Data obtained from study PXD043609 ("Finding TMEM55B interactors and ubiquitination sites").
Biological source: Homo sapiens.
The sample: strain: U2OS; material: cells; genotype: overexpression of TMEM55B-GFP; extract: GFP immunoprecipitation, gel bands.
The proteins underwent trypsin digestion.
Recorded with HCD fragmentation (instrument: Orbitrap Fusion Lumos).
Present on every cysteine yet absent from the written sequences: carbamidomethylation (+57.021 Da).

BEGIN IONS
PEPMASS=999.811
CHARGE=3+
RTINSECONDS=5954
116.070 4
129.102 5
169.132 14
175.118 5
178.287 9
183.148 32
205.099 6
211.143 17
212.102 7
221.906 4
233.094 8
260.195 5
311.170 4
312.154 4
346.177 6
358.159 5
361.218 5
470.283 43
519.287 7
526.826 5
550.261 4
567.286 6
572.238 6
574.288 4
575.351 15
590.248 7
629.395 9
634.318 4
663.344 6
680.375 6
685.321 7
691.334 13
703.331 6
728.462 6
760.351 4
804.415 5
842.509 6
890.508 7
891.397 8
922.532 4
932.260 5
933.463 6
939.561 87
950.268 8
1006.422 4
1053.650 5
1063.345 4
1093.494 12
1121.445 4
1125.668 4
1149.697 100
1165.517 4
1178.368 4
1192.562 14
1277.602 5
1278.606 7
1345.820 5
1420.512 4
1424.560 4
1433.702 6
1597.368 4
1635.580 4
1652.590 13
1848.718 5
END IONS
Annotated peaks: 260.195: y_2 +LK; 629.395: y_6; 728.462: y_7 +V; 842.509: y_8 +N; 939.561: y_9 +P; 470.283: y_9²⁺; 526.826: y_10²⁺ +L; 1149.697: y_11 +P; 575.351: y_11²⁺; 1345.820: y_13 +PV; 233.094: b_2 +TM; 346.177: b_3 +L; 590.248: b_5 +ED; 703.331: b_6 +L; 760.351: b_7 +G; 891.397: b_8 +M; 1006.422: b_9 +D; 1121.445: b_10 +D; 1652.590: b_15; 1848.718: b_17 +PV; 129.102: y_1-H2O; 922.532: y_9-NH3; 572.238: b_5-H2O; 685.321: b_6-H2O; 205.099: a_2; 183.148: int PL-CO; 211.143: int PL; 212.102: int PN; 311.170: int PNV; 312.154: int DPV; 358.159: int LED; 567.286: int PNVNAA
First choice: TMLEDLGMDDEGDDDPVPLPNVNAAILK, very high
Theoretical neutral mass: 2996.3995 Da; Explained intensity: 70%; Cleavages seen: 16 of 27; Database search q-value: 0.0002; From protein: S-phase kinase-associated protein 1 (SKP1, P63208); Species: Homo sapiens; Precursor neutral mass: 2996.411 Da; Residues the ladder does not order: T1-M2, E4-D5, E11-D15, P16-V17, N23-I26, L27-K28